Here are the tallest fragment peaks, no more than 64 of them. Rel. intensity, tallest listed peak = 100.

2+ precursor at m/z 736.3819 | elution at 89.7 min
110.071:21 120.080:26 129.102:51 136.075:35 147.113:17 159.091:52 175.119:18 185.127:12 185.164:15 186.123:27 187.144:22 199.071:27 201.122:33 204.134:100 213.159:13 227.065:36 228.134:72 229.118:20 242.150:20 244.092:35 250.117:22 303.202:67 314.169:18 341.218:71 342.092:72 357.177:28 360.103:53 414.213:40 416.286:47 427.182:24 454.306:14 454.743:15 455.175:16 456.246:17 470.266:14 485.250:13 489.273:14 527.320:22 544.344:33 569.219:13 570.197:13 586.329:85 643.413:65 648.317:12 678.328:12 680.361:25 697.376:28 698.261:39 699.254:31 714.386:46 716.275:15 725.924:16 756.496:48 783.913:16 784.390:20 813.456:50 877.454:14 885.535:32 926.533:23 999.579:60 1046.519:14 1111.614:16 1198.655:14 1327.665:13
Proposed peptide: EDDLNEIVQLVGK 90%
Modifications: none | Elemental formula: C63H106N16O24 | Precursor mass error: -5.0 ppm | Matched intensity: 47% | Bond coverage: 10 of 12 | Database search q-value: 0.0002 | Measured neutral mass: 1470.749 Da
Fragment ions:
110.071 21 unassigned
120.080 26 unassigned
129.102 51 y1-H2O+
136.075 35 unassigned
147.113 17 y1+
159.091 52 unassigned
175.119 18 unassigned
185.127 12 unassigned
185.164 15 unassigned
186.123 27 y2-H2O+
187.144 22 unassigned
199.071 27 unassigned
201.122 33 unassigned
204.134 100 y2+
213.159 13 unassigned
227.065 36 b2-H2O+
228.134 72 unassigned
229.118 20 unassigned
242.150 20 unassigned
244.092 35 unassigned
250.117 22 unassigned
303.202 67 y3+
314.169 18 unassigned
341.218 71 IVQ internal
342.092 72 b3-H2O+
357.177 28 LNE internal
360.103 53 b3+
414.213 40 unassigned
416.286 47 y4+
427.182 24 unassigned
454.306 14 unassigned
454.743 15 unassigned
455.175 16 b4-H2O+
456.246 17 NEIV internal
470.266 14 unassigned
485.250 13 unassigned
489.273 14 unassigned
527.320 22 y5-NH3+
544.344 33 y5+
569.219 13 b5-H2O+
570.197 13 unassigned
586.329 85 unassigned
643.413 65 y6+
648.317 12 unassigned
678.328 12 unassigned
680.361 25 unassigned
697.376 28 unassigned
698.261 39 b6-H2O+
699.254 31 unassigned
714.386 46 unassigned
716.275 15 b6+
725.924 16 unassigned
756.496 48 y7+
783.913 16 unassigned
784.390 20 unassigned
813.456 50 unassigned
877.454 14 unassigned
885.535 32 y8+
926.533 23 unassigned
999.579 60 y9+
1046.519 14 unassigned
1111.614 16 unassigned
1198.655 14 unassigned
1327.665 13 unassigned

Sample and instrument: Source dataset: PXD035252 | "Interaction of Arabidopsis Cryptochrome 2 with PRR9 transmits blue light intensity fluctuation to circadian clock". The specimen is from Arabidopsis thaliana. Sample conditions: genotype: PRR9:PRR9-GFP transgenic; material: seedlings; treatment: blue light 40 µmol m-2 s-1; time: 5 h blue light from ZT0 (ZT5); medium: MS medium with 3% sucrose; extract: GFP-Trap immunoprecipitation of PRR9-GFP, on-bead trypsin digest. Protein cleavage by trypsin. Spectra were recorded on Orbitrap Fusion Lumos using HCD fragmentation.